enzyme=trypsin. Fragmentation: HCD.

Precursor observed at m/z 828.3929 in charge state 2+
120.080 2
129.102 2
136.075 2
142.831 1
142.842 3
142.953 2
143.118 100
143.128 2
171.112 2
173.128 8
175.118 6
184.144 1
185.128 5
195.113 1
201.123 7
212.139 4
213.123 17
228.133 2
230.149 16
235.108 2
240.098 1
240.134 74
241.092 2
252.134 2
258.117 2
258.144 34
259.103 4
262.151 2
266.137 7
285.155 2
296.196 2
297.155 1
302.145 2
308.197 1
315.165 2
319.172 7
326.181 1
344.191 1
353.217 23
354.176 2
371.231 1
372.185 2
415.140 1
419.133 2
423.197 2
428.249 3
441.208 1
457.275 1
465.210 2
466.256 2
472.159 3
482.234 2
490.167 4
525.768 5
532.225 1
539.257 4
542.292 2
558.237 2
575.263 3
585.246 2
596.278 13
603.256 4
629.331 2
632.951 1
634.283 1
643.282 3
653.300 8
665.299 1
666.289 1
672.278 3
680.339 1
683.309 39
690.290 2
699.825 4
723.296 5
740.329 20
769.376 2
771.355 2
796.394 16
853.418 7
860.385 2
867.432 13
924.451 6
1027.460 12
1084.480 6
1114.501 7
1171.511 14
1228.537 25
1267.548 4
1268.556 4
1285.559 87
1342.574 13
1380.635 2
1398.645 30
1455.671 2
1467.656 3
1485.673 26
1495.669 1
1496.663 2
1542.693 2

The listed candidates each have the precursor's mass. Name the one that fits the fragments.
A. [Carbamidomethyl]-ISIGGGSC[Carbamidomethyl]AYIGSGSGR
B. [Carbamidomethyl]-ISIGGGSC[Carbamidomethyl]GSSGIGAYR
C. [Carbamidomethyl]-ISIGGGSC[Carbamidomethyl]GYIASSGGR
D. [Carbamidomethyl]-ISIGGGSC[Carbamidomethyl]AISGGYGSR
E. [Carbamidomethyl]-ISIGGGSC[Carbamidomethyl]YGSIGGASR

Answer: D
Totals of matched b and y ions: 20 for A, 17 for B, 17 for C, 25 for D and 18 for E.

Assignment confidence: 85%
Annotation: 136.075 is imm Y | 143.118 is a1 | 171.112 is b1 | 173.128 is internal-SI-CO | 175.118 is y1 | 185.128 is internal-AI | 201.123 is internal-SI | 228.133 is internal-IGG | 230.149 is a2 | 240.134 is b2-H2O | 258.144 is b2 | 259.103 is internal-GGGS | 262.151 is y2 | 285.155 is internal-IGGG | 302.145 is y3-NH3 | 315.165 is internal-SIGG | 319.172 is y3 | 353.217 is b3-H2O | 371.231 is b3 | 428.249 is b4 | 465.210 is y4-NH3 | 482.234 is y4 | 539.257 is y5 | 542.292 is b6 | 596.278 is y6 | 629.331 is b7 | 634.283 is y14-H2O²⁺ | 643.282 is y14²⁺ | 665.299 is y7-H2O | 666.289 is y7-NH3 | 683.309 is y7 | 699.825 is y15²⁺ | 796.394 is y8 | 860.385 is b9 | 867.432 is y9 | 1027.460 is y10 | 1114.501 is y11 | 1171.511 is y12 | 1228.537 is y13 | 1267.548 is y14-H2O | 1268.556 is y14-H2O 13C | 1285.559 is y14 | 1380.635 is y15-H2O | 1398.645 is y15 | 1467.656 is y16-H2O | 1485.673 is y16